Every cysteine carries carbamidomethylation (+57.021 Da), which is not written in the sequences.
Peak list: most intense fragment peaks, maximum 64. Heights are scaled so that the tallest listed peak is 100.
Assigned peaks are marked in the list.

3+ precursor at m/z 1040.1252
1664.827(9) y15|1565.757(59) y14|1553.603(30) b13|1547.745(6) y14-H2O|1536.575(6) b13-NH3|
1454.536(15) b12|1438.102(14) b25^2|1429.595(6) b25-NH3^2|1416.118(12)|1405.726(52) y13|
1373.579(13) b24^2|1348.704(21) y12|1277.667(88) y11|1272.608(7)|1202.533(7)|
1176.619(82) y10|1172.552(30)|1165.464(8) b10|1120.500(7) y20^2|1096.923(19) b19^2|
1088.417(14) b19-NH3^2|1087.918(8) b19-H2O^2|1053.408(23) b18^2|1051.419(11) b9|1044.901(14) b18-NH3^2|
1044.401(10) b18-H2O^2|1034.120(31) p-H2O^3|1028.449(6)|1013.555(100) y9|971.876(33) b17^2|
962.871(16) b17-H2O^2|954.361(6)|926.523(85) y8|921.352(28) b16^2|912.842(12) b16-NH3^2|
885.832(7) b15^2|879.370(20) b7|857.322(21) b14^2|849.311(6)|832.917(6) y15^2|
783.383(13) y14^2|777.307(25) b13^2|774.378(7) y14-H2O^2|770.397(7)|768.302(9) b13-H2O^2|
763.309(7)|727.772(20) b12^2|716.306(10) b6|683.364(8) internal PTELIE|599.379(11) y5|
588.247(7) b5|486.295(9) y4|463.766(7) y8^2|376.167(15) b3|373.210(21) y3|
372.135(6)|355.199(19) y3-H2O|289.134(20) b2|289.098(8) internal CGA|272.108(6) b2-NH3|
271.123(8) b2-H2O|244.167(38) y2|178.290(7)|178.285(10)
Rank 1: CKSPDQYGDNCEVCGATYSPTELIEPK
How sure: 0.99
Modifications: only the fixed ones
Formula: C130H200N34O49S3
Monoisotopic mass: 3117.3366 Da
Precursor mass error: +5.5 ppm
Intensity explained: 91%
From protein: Methionine--tRNA ligase (metG, Q8X7E7)
Position in protein: 149-175
Precursor neutral mass: 3117.354 Da

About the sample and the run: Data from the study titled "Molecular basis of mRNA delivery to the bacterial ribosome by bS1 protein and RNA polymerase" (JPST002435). Sample from Escherichia coli. Recorded for this sample: fraction: peptide SEC fraction 8. Proteins were proteolysed with trypsin. The spectra come from Orbitrap Fusion Lumos, and fragmentation was by HCD.